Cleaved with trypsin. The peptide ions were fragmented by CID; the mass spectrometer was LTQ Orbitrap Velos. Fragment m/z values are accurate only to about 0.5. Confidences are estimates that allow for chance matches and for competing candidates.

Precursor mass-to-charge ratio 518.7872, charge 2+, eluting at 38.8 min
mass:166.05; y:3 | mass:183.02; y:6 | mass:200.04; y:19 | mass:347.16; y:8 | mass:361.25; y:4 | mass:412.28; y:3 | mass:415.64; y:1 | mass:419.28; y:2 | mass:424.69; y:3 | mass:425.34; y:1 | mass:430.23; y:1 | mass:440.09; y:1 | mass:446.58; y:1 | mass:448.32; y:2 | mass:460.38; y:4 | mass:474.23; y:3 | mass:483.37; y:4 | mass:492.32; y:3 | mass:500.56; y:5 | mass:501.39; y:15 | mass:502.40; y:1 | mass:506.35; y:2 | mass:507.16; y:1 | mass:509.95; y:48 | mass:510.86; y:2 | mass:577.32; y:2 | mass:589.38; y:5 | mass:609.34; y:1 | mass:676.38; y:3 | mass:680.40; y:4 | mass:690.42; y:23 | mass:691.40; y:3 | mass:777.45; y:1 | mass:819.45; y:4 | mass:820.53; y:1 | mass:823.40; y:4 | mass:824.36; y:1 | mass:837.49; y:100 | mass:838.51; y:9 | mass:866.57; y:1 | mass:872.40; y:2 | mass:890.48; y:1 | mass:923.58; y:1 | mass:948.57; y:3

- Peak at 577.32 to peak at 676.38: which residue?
  The spacing comes out at 99.06. That corresponds to valine (V), residue mass 99.07.

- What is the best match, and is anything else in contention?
  AQFTEVTIK [99%]

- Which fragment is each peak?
  183.02,b2-NH3
200.04,b2
347.16,b3
361.25,y3
430.23,b4-H2O
460.38,y4
483.37,y8^2
509.95,precursor-H2O^2
577.32,b5
589.38,y5
676.38,b6
690.42,y6
691.40,y6 iso1
819.45,y7-H2O
837.49,y7
838.51,y7 iso1
872.40,b8-H2O
890.48,b8
948.57,y8-NH3

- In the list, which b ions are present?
  b2, b3, b5, b6 and b8.